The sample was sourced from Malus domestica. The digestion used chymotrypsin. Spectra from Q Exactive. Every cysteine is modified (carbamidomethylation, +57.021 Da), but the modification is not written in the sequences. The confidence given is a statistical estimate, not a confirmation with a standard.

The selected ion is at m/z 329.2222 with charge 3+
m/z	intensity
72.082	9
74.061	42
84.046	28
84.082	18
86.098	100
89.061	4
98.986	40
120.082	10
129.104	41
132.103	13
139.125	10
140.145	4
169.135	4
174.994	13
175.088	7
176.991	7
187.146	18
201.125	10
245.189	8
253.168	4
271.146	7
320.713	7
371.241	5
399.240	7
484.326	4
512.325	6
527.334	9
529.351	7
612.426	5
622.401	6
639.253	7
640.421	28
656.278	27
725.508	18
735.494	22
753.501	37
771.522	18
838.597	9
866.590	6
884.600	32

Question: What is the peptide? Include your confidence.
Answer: TLREIKLL [0.98]

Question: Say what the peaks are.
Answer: a1 (74.061); imm(E-H2O) (84.046); imm(K-NH3) (84.082); imm(L/I) (86.098); y1 (132.103); y3++ (187.146); y2 (245.189); b3 (371.241); internal LRE (399.240); internal LREI (512.325); internal REIK (527.334); y6-H2O (753.501); y6 (771.522); y7-H2O (866.590); y7 (884.600)

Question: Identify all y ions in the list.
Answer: y1, y2, y3, y6 and y7.